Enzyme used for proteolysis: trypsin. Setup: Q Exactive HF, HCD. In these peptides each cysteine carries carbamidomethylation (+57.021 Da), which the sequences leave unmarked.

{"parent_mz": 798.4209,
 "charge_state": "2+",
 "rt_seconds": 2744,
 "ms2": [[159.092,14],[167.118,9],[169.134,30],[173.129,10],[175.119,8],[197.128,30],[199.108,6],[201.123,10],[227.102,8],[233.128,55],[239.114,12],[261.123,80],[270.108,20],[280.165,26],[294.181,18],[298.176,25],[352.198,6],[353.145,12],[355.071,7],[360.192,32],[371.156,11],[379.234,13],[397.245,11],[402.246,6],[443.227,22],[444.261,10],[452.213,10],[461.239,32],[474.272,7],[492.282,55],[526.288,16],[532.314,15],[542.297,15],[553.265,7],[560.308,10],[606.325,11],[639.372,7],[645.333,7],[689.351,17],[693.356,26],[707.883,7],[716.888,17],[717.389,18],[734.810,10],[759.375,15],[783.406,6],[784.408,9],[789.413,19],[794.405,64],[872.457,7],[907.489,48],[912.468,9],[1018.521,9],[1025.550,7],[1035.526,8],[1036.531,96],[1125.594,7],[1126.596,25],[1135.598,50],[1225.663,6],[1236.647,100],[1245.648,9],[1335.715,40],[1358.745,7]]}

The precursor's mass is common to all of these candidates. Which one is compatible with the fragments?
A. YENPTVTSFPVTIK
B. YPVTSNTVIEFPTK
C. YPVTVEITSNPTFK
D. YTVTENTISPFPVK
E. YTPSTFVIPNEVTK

C, sequence YPVTVEITSNPTFK. b and y ions that find a matching peak: 1 for A, 8 for B, 16 for C, 1 for D and 1 for E.

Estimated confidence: 0.99
Fragment matches: 294.18 = y2+; 492.28 = y4+; 606.33 = y5+; 693.36 = y6+; 794.41 = y7+; 907.49 = y8+; 1036.53 = y9+; 1135.60 = y10+; 1236.65 = y11+; 1335.72 = y12+; 716.89 = y13++; 261.12 = b2+; 360.19 = b3+; 461.24 = b4+; 560.31 = b5+; 689.35 = b6+; 474.27 = y4-H2O+; 1018.52 = y9-H2O+; 707.88 = y13-H2O++; 443.23 = b4-H2O+; 542.30 = b5-H2O+; 233.13 = a2+; 532.31 = a5+; 789.41 = precursor-H2O++; 169.13 = int PV-CO; 173.13 = int VT-CO; 197.13 = int PV; 199.11 = int PT; 201.12 = int VT; 280.17 = int PVT-H2O; 298.18 = int PVT; 397.25 = int PVTV; 526.29 = int PVTVE; 639.37 = int PVTVEI; 717.39 = y13++ isotope